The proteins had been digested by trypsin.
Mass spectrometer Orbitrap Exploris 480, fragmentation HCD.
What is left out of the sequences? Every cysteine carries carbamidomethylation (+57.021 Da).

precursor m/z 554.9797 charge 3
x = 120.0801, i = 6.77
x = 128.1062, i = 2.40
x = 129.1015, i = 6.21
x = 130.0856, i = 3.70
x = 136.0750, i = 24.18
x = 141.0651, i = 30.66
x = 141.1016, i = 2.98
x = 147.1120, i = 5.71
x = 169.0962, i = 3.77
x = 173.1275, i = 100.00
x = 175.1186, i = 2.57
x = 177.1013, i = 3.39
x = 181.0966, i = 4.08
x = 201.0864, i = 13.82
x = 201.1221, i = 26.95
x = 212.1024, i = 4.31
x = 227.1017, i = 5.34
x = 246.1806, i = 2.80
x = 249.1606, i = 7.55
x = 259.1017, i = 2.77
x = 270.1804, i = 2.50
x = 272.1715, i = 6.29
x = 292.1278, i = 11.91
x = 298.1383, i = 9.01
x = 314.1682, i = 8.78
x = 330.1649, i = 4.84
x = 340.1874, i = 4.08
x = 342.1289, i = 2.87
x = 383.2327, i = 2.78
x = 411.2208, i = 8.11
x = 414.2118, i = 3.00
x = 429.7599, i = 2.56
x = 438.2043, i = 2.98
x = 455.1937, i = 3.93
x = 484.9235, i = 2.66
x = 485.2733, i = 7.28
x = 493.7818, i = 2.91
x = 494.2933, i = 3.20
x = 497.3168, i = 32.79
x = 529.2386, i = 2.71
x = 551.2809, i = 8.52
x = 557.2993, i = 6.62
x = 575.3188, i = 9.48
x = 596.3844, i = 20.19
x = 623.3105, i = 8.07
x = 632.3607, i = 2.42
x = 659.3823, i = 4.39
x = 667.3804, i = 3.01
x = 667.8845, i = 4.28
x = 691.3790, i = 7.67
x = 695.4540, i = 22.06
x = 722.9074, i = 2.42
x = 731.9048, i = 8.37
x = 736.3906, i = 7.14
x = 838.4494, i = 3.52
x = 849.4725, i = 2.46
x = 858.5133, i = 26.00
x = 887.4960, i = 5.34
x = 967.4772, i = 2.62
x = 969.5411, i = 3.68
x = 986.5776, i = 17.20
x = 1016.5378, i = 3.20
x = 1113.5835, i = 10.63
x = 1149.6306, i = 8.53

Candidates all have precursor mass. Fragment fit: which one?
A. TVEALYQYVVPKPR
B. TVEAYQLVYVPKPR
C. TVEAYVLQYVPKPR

Candidate A: TVEALYQYVVPKPR. Matched b and y ions by option: 15 for A, 11 for B and 10 for C.

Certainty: 99%
Labelled peaks:
m/z 136.0750: immonium Y
m/z 173.1275: a(2)
m/z 175.1186: y(1)
m/z 201.0864: int(EA)
m/z 201.1221: b(2)
m/z 249.1606: y(4)++
m/z 272.1715: y(2)
m/z 292.1278: int(YQ)
m/z 314.1682: int(EAL)
m/z 330.1649: b(3)
m/z 383.2327: y(3)-NH3
m/z 429.7599: y(7)++
m/z 485.2733: y(8)-NH3++
m/z 493.7818: y(8)++
m/z 497.3168: y(4)
m/z 575.3188: y(9)++
m/z 596.3844: y(5)
m/z 667.3804: y(11)++
m/z 667.8845: y(11)++ isotope
m/z 695.4540: y(6)
m/z 722.9074: y(12)-H2O++
m/z 731.9048: y(12)++
m/z 736.3906: b(13)-NH3++
m/z 858.5133: y(7)
m/z 969.5411: y(8)-NH3
m/z 986.5776: y(8)
m/z 1149.6306: y(9)